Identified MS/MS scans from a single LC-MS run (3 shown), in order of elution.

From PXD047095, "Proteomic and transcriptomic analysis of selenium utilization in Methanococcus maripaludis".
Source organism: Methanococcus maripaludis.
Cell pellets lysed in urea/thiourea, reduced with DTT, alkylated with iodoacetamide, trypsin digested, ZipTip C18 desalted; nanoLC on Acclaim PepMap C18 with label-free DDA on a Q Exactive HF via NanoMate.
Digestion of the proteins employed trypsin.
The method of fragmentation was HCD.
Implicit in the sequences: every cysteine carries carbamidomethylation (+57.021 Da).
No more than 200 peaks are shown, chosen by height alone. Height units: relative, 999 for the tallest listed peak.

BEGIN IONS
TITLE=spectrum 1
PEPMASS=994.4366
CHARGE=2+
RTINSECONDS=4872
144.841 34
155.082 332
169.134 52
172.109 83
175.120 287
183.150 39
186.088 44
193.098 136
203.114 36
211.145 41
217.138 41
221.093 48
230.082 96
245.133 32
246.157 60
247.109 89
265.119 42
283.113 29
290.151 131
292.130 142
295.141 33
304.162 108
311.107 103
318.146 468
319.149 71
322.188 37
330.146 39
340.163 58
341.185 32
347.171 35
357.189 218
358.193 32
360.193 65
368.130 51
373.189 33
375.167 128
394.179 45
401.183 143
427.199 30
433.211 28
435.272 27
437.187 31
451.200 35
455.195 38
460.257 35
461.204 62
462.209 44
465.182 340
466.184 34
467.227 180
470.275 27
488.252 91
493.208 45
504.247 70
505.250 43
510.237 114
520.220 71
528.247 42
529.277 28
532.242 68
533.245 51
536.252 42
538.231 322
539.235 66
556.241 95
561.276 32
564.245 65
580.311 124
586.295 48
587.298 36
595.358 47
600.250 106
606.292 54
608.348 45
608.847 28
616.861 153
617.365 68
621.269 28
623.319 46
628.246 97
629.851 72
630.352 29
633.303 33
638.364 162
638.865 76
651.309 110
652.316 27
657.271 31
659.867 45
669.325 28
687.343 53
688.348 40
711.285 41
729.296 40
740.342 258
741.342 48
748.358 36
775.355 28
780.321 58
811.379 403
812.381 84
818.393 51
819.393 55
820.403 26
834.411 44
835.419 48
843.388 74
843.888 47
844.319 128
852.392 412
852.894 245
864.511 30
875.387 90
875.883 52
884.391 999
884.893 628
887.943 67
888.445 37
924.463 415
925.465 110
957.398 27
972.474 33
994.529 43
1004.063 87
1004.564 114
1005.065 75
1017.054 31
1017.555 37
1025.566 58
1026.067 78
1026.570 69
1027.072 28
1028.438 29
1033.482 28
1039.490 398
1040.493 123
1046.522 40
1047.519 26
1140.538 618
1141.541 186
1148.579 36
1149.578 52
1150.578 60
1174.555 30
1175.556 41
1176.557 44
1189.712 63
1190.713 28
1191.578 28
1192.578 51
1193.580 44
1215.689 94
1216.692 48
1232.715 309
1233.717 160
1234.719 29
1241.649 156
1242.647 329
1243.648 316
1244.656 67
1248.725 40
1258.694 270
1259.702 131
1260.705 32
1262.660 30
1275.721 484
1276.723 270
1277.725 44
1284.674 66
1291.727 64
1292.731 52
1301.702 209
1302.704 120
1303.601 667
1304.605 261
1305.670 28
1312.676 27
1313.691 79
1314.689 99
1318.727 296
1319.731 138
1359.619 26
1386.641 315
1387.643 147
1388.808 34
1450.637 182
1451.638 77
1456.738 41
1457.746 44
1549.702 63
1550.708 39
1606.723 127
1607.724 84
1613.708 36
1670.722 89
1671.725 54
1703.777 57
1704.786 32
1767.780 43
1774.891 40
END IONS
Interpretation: GYPGYM[Oxidation]YTDLACLYER, 99%
Elemental formula: C89H126N20O28S2 | Backbone bonds with an ion: 14 of 15 | Taxon: Methanococcus maripaludis | Residues whose order the peaks leave open: G1-Y2
Ion assignments:
155.082	int. PG
175.120	y1
193.098	a2
221.093	b2
247.109	int. YT-H2O
265.119	int. YT
283.113	int. YM[Oxidation]-CO
290.151	a3
304.162	y2
311.107	int. YM[Oxidation]
318.146	b3
319.149	b3 iso1
347.171	a4
368.130	int. GYM[Oxidation]
375.167	b4
437.187	int. CLY
465.182	int. PGYM[Oxidation]
466.184	int. PGYM[Oxidation] iso1
467.227	y3
510.237	a5
520.220	b5-H2O
538.231	b5
539.235	b5 iso1
580.311	y4
621.269	b6-CH4SO
628.246	int. PGYM[Oxidation]Y
729.296	int. PGYM[Oxidation]YT
740.342	y5
741.342	y5 iso1
811.379	y6
812.381	y6 iso1
852.392	y14-CH4SO^2+
852.894	y14-CH4SO^2+ iso1
875.387	y14-H2O^2+
875.883	y14-H2O^2+ iso1
884.391	y14^2+
884.893	y14^2+ iso1
924.463	y7
925.465	y7 iso1
1039.490	y8
1040.493	y8 iso1
1140.538	y9
1141.541	y9 iso1
1303.601	y10
1304.605	y10 iso1
1386.641	y11-CH4SO
1387.643	y11-CH4SO iso1
1450.637	y11
1451.638	y11 iso1
1549.702	y12-CH4SO
1550.708	y12-CH4SO iso1
1606.723	y13-CH4SO
1607.724	y13-CH4SO iso1
1613.708	y12
1670.722	y13
1671.725	y13 iso1
1703.777	y14-CH4SO
1704.786	y14-CH4SO iso1
1767.780	y14

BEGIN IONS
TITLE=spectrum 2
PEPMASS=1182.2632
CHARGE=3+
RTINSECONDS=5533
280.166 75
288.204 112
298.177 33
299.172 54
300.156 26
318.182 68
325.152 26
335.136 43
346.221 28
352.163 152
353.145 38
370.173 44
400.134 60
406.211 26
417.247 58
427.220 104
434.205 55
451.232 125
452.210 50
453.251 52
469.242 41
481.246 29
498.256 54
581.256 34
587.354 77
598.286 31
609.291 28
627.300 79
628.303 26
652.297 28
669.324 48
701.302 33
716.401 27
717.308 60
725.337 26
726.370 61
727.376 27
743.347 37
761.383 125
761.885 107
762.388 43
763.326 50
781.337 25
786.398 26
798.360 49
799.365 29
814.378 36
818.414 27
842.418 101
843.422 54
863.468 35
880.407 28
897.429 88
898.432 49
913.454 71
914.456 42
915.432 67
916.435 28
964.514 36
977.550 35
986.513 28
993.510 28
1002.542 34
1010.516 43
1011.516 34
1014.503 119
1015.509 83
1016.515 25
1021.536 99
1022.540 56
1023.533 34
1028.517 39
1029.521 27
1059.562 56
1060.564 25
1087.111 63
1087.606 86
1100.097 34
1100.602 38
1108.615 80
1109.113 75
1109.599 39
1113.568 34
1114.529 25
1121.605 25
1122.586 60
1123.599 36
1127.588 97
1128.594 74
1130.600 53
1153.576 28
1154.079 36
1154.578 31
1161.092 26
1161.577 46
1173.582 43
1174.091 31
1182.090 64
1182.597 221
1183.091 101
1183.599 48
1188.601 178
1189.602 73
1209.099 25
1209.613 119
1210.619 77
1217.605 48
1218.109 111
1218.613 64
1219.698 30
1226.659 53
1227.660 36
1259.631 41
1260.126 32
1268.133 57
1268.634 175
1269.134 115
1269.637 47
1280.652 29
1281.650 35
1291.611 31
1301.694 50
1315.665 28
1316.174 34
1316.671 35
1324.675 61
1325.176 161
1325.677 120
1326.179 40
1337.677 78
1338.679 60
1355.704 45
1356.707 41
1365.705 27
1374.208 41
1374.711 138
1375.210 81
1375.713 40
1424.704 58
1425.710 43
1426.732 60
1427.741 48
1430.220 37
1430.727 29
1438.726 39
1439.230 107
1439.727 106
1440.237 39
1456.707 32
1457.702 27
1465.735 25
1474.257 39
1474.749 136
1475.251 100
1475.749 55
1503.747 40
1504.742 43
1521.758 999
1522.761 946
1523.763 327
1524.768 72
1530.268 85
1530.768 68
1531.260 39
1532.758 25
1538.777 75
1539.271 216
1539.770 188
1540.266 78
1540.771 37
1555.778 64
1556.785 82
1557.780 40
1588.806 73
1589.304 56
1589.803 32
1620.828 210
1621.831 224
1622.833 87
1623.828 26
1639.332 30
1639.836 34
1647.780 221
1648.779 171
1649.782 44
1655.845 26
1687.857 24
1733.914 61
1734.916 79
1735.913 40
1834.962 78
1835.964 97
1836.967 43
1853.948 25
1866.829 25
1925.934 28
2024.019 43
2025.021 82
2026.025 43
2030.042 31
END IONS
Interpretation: GNPTVEAEVLTAGGGYGHTIVPSGASTGTFEAVELR, 99%
Elemental formula: C154H242N42O54 | Backbone bonds with an ion: 26 of 35 | Taxon: Methanococcus maripaludis | Residues whose order the peaks leave open: G1-T4, A12-G13, G14-G17, A32-V33, L35-R36
Ion assignments:
280.166	int. PTV-H2O
288.204	y2
298.177	int. PTV
300.156	int. VEA
335.136	int. GGGY
352.163	b4-H2O
353.145	b4-NH3
370.173	b4
417.247	y3
427.220	int. PTVE
451.232	b5-H2O
469.242	b5
498.256	int. PTVEA
581.256	b6-NH3
587.354	y5
598.286	b6
627.300	int. PTVEAE
628.303	int. PTVEAE iso1
652.297	b7-NH3
669.324	b7
716.401	y6
761.383	y15^2+
761.885	y15^2+ iso1
762.388	y15^2+ iso2
781.337	b8-NH3
798.360	b8
799.365	b8 iso1
863.468	y7
880.407	b9-NH3
897.429	b9
898.432	b9 iso1
964.514	y8
986.513	y19^2+
1010.516	b10
1011.516	b10 iso1
1021.536	y9
1022.540	y9 iso1
1122.586	y10
1123.599	y10 iso1
1153.576	y23^2+
1154.079	y23^2+ iso1
1154.578	y23^2+ iso2
1173.582	y24-NH3^2+
1174.091	y24-NH3^2+ iso1
1209.099	y25-NH3^2+
1209.613	y11
1210.619	y11 iso1
1217.605	y25^2+
1218.109	y25^2+ iso1
1218.613	y25^2+ iso2
1259.631	y26-NH3^2+
1260.126	y26-NH3^2+ iso1
1268.133	y26^2+
1280.652	y12
1281.650	y12 iso1
1315.665	y27-H2O^2+
1316.174	y27-H2O^2+ iso1
1316.671	y27-H2O^2+ iso2
1324.675	y27^2+
1325.176	y27^2+ iso1
1325.677	y27^2+ iso2
1326.179	y27^2+ iso3
1337.677	y13
1338.679	y13 iso1
1365.705	y28-NH3^2+
1374.208	y28^2+
1424.704	y14
1425.710	y14 iso1
1430.220	y29-NH3^2+
1430.727	y29-NH3^2+ iso1
1438.726	y29^2+
1439.230	y29^2+ iso1
1439.727	y29^2+ iso2
1440.237	y29^2+ iso3
1465.735	y30-NH3^2+
1474.257	y30^2+
1503.747	y15-H2O
1504.742	y15-NH3
1521.758	y15
1522.761	y15 iso1
1523.763	y15 iso2
1524.768	y15 iso3
1530.268	y31-NH3^2+
1530.768	y31-NH3^2+ iso1
1531.260	y31-NH3^2+ iso2
1538.777	y31^2+
1539.271	y31^2+ iso1
1539.770	y31^2+ iso2
1540.266	y31^2+ iso3
1620.828	y16
1621.831	y16 iso1
1622.833	y16 iso2
1623.828	y16 iso3
1733.914	y17
1734.916	y17 iso1
1735.913	y17 iso2
1834.962	y18
1835.964	y18 iso1
1836.967	y18 iso2
2024.019	b21
2025.021	b21 iso1
2026.025	b21 iso2

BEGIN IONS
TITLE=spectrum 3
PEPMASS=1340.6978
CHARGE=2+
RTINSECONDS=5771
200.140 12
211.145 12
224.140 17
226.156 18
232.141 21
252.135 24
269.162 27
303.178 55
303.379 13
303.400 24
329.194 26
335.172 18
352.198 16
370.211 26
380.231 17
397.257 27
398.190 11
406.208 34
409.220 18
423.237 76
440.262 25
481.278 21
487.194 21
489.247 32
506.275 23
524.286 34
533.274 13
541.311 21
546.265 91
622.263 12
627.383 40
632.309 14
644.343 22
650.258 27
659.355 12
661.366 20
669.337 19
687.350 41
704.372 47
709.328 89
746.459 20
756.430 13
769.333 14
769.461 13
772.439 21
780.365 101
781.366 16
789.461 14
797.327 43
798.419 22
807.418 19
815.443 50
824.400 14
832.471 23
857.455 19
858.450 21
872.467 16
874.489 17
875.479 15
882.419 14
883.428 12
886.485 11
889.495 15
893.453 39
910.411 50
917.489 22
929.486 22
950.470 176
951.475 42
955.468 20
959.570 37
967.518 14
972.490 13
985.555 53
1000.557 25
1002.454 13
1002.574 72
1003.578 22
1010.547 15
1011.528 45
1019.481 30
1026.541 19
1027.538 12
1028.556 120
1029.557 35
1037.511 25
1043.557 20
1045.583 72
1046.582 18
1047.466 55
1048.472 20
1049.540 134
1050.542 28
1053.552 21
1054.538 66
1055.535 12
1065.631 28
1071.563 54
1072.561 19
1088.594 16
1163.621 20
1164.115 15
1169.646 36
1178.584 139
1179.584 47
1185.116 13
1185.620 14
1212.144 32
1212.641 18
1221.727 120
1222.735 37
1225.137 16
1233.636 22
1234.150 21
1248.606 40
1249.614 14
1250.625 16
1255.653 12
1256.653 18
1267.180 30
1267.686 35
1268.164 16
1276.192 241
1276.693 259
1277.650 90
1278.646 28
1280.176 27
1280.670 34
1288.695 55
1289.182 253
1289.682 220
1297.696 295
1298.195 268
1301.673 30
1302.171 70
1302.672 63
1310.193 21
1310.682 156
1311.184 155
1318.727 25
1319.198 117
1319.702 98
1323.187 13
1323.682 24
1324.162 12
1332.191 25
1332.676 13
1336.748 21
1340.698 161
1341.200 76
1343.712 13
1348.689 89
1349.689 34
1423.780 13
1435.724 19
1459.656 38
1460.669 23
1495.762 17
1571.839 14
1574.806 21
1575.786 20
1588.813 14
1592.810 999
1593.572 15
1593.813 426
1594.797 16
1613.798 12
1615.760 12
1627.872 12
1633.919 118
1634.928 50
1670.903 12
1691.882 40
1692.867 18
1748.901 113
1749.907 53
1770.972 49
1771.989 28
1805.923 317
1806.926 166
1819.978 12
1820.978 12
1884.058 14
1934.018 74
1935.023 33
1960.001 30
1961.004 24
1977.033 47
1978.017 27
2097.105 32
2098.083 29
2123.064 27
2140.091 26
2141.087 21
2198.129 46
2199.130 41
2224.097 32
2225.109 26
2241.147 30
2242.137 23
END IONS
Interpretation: GEYHYFIHPISDGVPLVEPELLR, 90%
Elemental formula: C126H186N30O35 | Backbone bonds with an ion: 11 of 22 | Taxon: Methanococcus maripaludis | Residues whose order the peaks leave open: G1-H4, P9-I10, G13-V14, P15-V17, P19-R23
Ion assignments:
487.194	b4
622.263	a5
627.383	y5
650.258	b5
756.430	y6
769.333	a6
797.327	b6
882.419	a7
883.428	a7 iso1
910.411	b7
1019.481	a8
1047.466	b8
1048.472	b8 iso1
1065.631	y9
1088.594	y19-H2O^2+
1221.727	y11
1222.735	y11 iso1
1318.727	y12-H2O
1332.191	precursor-NH3^2+
1336.748	y12
1340.698	precursor^2+
1341.200	precursor^2+ iso1
1423.780	y13
1459.656	b12
1460.669	b12 iso1
1615.760	b14
1633.919	y15
1634.928	y15 iso1
1770.972	y16
1771.989	y16 iso1
1884.058	y17